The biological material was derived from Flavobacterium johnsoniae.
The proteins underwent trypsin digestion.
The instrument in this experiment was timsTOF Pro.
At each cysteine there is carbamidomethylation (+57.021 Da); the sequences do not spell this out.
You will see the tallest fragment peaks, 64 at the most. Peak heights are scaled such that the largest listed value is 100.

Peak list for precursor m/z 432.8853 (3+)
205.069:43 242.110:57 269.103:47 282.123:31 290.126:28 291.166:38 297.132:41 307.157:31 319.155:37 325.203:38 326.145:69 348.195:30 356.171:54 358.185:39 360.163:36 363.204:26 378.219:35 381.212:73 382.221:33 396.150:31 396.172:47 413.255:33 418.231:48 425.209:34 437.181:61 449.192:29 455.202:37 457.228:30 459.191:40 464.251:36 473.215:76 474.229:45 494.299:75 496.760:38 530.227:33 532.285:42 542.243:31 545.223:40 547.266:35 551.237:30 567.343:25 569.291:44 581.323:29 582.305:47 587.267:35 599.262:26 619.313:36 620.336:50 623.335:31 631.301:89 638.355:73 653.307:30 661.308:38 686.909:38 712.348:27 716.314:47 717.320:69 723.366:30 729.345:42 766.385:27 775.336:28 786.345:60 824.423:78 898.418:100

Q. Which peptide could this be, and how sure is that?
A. STHFWGSLFSK
Confidence: confident
Runners-up: n/a

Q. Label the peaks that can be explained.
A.
381.212 y3
494.299 y4
581.323 y5
291.166 y5^2
638.355 y6
824.423 y7
326.145 b3
473.215 b4
716.314 b6
363.204 y3-H2O
620.336 y6-H2O
455.202 b4-H2O
898.418 b8-H2O